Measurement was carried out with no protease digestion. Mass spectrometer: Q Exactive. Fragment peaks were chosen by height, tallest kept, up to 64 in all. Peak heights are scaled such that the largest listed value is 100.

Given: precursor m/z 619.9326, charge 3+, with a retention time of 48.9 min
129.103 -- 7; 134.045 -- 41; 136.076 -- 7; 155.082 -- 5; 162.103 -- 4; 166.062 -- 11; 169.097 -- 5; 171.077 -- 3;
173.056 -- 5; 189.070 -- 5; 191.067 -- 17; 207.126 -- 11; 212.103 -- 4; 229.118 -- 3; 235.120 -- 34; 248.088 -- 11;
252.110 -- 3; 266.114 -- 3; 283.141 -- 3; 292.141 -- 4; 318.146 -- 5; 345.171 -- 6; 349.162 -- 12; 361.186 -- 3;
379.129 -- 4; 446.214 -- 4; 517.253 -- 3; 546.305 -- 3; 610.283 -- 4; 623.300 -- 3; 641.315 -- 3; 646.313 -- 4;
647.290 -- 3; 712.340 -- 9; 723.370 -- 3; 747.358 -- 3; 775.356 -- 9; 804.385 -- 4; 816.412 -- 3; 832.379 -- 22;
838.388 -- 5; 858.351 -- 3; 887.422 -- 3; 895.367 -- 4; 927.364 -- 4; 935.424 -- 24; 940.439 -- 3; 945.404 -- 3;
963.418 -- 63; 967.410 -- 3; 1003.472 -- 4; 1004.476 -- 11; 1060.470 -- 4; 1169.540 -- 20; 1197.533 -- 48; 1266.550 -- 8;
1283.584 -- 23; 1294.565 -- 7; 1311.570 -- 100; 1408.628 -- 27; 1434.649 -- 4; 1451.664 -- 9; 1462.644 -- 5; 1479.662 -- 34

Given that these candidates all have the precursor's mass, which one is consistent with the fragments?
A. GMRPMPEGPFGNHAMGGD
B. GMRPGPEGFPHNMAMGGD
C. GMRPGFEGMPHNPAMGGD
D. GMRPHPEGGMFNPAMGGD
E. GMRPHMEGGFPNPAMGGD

The answer is C.

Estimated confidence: 0.99
Explained peaks: 134.045 y1+ | 155.082 int PG | 169.097 int PA | 173.056 y2-H2O+ | 189.070 b2+ | 191.067 y2+ | 207.126 int PH-CO | 212.103 int NP | 235.120 int PH | 248.088 y3+ | 252.110 int HN | 283.141 int NPA | 345.171 b3+ | 349.162 int PHN | 379.129 y4+ | 446.214 int PHNP | 517.253 int PHNPA | 646.313 b6+ | 647.290 b12-H2O++ | 747.358 a7+ | 775.356 b7+ | 804.385 a8+ | 832.379 b8+ | 895.367 y9+ | 935.424 a9+ | 945.404 b9-H2O+ | 963.418 b9+ | 1060.470 b10+ | 1169.540 a11+ | 1197.533 b11+ | 1283.584 a12+ | 1311.570 b12+ | 1408.628 b13+ | 1451.664 a14+ | 1462.644 b14-NH3+ | 1479.662 b14+